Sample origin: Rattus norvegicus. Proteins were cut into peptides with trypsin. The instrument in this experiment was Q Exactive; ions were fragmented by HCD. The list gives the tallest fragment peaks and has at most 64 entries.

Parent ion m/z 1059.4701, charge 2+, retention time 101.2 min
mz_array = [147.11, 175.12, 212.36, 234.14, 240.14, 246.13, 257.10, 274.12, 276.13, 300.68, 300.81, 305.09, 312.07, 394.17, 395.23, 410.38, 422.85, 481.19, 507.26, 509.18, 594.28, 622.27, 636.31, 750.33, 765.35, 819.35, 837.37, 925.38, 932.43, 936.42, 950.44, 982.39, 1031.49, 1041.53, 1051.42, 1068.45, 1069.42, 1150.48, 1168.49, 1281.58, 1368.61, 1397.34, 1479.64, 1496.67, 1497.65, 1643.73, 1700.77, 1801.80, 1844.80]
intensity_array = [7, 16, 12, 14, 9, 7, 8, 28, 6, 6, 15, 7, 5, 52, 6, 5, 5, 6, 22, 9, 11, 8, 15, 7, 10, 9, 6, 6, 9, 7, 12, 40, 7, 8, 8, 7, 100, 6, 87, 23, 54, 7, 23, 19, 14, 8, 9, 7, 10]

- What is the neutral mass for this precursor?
  2116.926 Da [(m/z − 1.00728) × 2].

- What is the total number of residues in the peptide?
  It contains 19 residues.

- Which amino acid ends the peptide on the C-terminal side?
  Lysine, K.

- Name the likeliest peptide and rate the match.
  - LC(cam)GSGFQSIVSGC(cam)Q(deam)EIC(cam)SK [0.99]

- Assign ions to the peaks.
  1069.42 y9, 1168.49 y10, 1368.61 y12, 394.17 y3, 982.39 y8, 274.12 b2, 1281.58 y11, 1479.64 y13-NH3, 507.26 y4, 1496.67 y13, 636.31 y5, 234.14 y2, 950.44 b9, 594.28 a6, 1844.80 y17, 765.35 y6, 819.35 b8-H2O, 1700.77 y15, 932.43 b9-H2O, 1643.73 y14, 1051.42 y9-H2O, 622.27 b6, 1031.49 b10-H2O, 305.09 internal C(cam)GS, 147.11 y1, 750.33 b7, 246.13 a2, 925.38 y7, 1150.48 y10-H2O, 837.37 b8

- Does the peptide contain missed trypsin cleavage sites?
  Zero missed sites.

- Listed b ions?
  b2, b6, b7, b8 and b9.

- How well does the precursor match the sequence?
  The theoretical m/z is 1059.4687, which gives an error of +1.4 ppm.

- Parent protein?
  3-ketoacyl-CoA thiolase, mitochondrial (Acaa2, P13437), residues 91 to 109.